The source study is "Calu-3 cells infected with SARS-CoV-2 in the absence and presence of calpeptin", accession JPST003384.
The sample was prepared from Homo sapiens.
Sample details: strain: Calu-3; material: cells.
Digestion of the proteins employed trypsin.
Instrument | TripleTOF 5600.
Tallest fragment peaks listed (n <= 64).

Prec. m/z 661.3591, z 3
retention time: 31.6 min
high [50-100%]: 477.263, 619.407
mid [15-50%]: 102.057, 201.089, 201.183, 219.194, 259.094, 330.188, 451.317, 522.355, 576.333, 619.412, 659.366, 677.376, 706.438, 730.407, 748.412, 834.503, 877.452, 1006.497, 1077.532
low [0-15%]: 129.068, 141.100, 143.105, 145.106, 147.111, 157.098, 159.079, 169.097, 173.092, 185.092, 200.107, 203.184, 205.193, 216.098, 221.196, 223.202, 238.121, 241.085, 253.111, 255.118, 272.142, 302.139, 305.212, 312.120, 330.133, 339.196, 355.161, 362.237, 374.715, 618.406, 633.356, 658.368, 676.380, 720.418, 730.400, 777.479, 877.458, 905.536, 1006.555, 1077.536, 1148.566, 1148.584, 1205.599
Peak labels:
y1 +K(+304.21): 451.317
y2 +A: 522.355
y3 +P: 619.407
y4 +S: 706.438
y5 +A: 777.479
y6 +G: 834.503
y7 +A: 905.536
b1 +(+304.21)-G: 362.237
b2 +D: 477.263
b3 +V: 576.333
b4 +T: 677.376
b5 +A: 748.412
b6 +E: 877.458
b7 +E: 1006.497
b8 +A: 1077.536
b9 +A: 1148.566
b10 +G: 1205.599
b4-18: 659.366
b5-18: 730.407
a5: 720.418
internal SP-28: 157.098
internal PA: 169.097
internal TA: 173.092
internal SP: 185.092
internal GAS: 216.098
internal EE: 259.094
whole tag: 305.212
Hits:
- (+304.21)-GDVTAEEAAGASPAK(+304.21) - firm
Modifications: an iTRAQ 8-plex tag on the N-terminus and an iTRAQ 8-plex tag on K15
Chemical formula: C70[13C]14H140N22[15N]2O30
Calculated monoisotopic mass: 1981.0578 Da
Explained intensity: 63%
Cleavages seen: 14 of 14
Protein match: MARCKS-related protein (MARCKSL1, P49006)
Residues: 11-25
Species: Homo sapiens
Measured neutral mass: 1981.055 Da
Order not fixed by the main ion series: none